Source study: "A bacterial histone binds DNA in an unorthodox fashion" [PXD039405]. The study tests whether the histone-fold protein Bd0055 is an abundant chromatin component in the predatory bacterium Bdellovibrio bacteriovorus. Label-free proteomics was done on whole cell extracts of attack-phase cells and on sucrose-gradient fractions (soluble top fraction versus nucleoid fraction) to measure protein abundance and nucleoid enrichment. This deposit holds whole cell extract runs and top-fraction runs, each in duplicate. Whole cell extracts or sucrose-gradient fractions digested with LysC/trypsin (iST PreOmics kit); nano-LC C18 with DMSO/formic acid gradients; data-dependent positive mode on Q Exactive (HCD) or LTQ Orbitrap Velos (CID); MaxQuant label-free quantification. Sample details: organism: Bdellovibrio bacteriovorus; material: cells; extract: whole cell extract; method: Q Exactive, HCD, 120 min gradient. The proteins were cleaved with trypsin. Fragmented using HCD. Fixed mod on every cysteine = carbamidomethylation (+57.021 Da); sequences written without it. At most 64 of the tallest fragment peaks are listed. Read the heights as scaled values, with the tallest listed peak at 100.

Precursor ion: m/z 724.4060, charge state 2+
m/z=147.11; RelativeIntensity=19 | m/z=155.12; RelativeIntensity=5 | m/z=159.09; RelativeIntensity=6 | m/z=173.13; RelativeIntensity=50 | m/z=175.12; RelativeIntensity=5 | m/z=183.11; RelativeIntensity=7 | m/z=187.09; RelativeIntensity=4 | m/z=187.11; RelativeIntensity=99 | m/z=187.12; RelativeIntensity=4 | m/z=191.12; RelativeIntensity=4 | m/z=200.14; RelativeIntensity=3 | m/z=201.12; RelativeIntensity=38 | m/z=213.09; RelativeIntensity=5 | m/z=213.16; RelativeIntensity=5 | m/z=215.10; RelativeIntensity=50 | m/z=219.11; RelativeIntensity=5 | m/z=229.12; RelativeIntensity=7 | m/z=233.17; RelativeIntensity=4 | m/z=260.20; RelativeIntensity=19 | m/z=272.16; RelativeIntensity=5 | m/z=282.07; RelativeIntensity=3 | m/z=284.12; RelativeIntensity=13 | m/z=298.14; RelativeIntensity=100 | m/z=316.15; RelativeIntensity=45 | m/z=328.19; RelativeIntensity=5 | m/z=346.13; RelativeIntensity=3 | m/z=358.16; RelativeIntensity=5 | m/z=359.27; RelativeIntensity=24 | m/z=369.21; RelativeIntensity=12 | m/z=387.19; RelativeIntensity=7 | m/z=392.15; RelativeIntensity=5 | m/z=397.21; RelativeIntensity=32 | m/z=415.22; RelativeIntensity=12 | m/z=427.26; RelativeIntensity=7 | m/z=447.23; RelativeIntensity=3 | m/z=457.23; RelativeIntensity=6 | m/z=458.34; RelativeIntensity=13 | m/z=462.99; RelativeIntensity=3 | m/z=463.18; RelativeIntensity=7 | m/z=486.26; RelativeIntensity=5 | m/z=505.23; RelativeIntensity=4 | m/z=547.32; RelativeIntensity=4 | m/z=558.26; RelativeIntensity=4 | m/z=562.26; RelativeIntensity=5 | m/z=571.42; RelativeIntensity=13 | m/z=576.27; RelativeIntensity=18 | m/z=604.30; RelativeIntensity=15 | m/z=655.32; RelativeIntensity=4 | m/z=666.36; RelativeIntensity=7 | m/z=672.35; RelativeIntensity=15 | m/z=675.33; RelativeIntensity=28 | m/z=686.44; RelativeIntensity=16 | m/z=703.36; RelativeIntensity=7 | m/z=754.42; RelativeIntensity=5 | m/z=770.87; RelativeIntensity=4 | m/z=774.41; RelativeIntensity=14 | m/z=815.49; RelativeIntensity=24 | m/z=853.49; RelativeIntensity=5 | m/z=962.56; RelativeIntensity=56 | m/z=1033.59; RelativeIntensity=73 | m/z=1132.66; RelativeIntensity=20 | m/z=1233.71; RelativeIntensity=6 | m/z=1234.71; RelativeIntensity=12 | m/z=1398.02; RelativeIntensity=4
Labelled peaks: 147.11 -> y1+ | 260.20 -> y2+ | 359.27 -> y3+ | 458.34 -> y4+ | 571.42 -> y5+ | 686.44 -> y6+ | 815.49 -> y7+ | 962.56 -> y8+ | 1033.59 -> y9+ | 1132.66 -> y10+ | 1233.71 -> y11+ | 215.10 -> b2+ | 316.15 -> b3+ | 415.22 -> b4+ | 486.26 -> b5+ | 298.14 -> b3-H2O+ | 397.21 -> b4-H2O+ | 187.11 -> a2+ | 173.13 -> internal VT-CO | 183.11 -> internal VT-H2O | 191.12 -> internal AF-CO | 201.12 -> internal VT | 213.16 -> internal LV | 219.11 -> internal AF | 229.12 -> internal DL | 272.16 -> internal TVA | 328.19 -> internal DLV | 358.16 -> internal EDL | 392.15 -> internal FED | 427.26 -> internal DLVV | 457.23 -> internal EDLV | 463.18 -> internal AFED | 505.23 -> internal FEDL
Proposed peptide: DVTVAFEDLVVLK - 0.99
Modifications: none | Precursor error: +0.3 ppm | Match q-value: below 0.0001 | Protein: ABC transporter, ATP-binding protein (Bd3807, Q6MGW2) | Location: 8-20 | Protein's organism: Bdellovibrio bacteriovorus